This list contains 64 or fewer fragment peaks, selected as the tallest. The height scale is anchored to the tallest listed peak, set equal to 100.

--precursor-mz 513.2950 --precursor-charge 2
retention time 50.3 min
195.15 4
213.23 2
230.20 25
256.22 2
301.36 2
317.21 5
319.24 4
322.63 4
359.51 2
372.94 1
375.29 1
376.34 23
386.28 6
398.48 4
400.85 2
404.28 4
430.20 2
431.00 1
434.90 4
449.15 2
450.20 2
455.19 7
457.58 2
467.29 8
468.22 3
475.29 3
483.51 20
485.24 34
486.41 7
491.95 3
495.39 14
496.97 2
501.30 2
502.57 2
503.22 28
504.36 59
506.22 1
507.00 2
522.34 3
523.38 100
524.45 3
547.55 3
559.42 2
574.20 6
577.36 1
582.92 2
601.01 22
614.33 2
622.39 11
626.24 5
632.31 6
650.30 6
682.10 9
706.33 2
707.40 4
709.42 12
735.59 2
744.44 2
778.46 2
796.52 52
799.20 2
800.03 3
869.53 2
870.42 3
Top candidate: TQSSVFK[TMT6plex] [0.98]
PTMs: a TMT 6/10/11-plex tag on K7
Calculated mass: 1024.5756 Da
Error: -0.1 ppm
Matched intensity: 68%
Backbone bonds with an ion: 5 of 6
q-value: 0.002
Residues whose order the peaks leave open: T1-Q2
What each peak is: {"b2": 230.20, "b3": 317.21, "y1": 376.34, "b4-H2O": 386.28, "b4": 404.28, "a5": 475.29, "b5-H2O": 485.24, "b5-H2O iso1": 486.41, "b5": 503.22, "parent-H2O 2+": 504.36, "y2": 523.38, "y2 iso1": 524.45, "y3": 622.39, "b6-H2O": 632.31, "b6": 650.30, "y4": 709.42, "y5": 796.52}

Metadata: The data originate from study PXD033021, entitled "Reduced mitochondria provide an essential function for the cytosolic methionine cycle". The sample derives from Paratrimastix pyriformis. Experimental condition: material: cells; tmt channels: differential centrifugation subcellular fractions (LOPIT). Digestion was done with trypsin. Instrument = Orbitrap Fusion; fragmentation = CID. Fragment masses are of low resolution, good to about 0.5 m/z.